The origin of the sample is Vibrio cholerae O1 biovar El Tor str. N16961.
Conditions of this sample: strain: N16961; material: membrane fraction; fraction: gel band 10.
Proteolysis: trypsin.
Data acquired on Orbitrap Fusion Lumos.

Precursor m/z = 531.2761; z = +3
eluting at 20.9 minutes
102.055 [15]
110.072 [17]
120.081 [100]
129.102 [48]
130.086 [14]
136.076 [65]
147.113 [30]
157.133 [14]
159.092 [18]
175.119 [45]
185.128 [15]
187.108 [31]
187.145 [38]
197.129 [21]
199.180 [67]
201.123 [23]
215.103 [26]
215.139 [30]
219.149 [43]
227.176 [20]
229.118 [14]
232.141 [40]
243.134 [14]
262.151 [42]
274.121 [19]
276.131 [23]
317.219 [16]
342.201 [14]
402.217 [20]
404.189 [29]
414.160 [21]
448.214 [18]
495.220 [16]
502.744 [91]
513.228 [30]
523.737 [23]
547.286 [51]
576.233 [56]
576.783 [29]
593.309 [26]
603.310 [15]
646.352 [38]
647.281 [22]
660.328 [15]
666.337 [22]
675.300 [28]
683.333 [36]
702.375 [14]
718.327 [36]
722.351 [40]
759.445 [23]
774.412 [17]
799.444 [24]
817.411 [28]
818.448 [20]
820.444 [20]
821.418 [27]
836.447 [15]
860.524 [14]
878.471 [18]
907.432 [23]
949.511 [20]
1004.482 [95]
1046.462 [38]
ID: IIDVFPGSDKDMVR
Chance of being right: 0.90
Calculated monoisotopic mass: 1590.8076 Da | Intensity explained: 26% | Bond coverage: 5 of 13 | Source protein: Twitching motility protein PilT (VC_0462, Q9KUQ3) | Protein positions: 240-253 | Species: Vibrio cholerae | Order not fixed by the main ion series: V4-F5, G7-V13
Assigned peaks:
  120.081 Imm-F
  175.119 y1
  199.180 a2
  227.176 b2
  342.201 b3
  502.744 y9(2+)
  683.333 y12(2+)
  907.432 y8
  1004.482 y9